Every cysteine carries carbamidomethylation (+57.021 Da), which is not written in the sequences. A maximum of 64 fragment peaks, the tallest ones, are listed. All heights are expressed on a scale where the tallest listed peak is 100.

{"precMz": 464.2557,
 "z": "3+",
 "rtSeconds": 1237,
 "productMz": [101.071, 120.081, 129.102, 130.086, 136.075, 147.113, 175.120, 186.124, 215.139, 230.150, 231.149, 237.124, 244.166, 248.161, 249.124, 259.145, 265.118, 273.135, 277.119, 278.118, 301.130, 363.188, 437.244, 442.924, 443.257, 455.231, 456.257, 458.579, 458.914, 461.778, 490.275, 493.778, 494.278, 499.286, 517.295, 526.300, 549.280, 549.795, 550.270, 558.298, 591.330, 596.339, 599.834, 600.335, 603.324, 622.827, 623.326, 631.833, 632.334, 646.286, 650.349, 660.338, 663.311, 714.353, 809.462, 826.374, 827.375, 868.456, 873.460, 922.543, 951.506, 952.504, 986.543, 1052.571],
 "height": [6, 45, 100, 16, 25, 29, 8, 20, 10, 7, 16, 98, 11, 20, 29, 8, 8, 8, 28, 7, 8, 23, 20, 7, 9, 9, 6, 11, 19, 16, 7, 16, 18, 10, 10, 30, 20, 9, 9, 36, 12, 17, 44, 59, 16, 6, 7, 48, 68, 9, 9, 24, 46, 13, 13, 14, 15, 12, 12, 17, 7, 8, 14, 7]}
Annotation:
immonium F	120.081
y1-18	129.102
y1-17	130.086
y1	147.113
y2-18	230.150
y2	248.161
b2-17	259.145
p-64(3+)	442.924
p-64(3+) 13C	443.257
ELGR internal	456.257
p-17(3+)	458.579
y9-64(2+)	461.778
b9-17(2+)	490.275
y9(2+)	493.778
y9(2+) 13C	494.278
y5-64	499.286
y10-64(2+)	526.300
y10(2+)	558.298
y6-64	596.339
y11-64(2+)	599.834
y11-64(2+) 13C	600.335
b11(2+)	622.827
y11-17(2+)	623.326
y11(2+)	631.833
y11(2+) 13C	632.334
y6	660.338
y8-64	809.462
y8	873.460
y9-64	922.543
y9	986.543
Top hit: KFELGRPPAM(+15.99)TK (99%)
Theoretical neutral mass: 1389.7439 Da
Error: +1.0 ppm
Bonds covered: 7 of 11
Taxon: Toxoplasma gondii
Measured neutral mass: 1389.745 Da
Order not shown by the fragments: G5-R6, P7-M10

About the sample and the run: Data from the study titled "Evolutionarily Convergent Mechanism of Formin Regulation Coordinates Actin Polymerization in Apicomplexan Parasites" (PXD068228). The origin of the sample is Toxoplasma gondii ME49. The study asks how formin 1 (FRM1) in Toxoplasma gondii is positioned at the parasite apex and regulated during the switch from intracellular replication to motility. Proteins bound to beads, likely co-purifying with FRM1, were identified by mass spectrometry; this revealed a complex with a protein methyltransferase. Conditions of this sample: strain: ME49; extract: in-gel tryptic digest. Proteolysis: trypsin. For these measurements the instrument was Orbitrap Eclipse.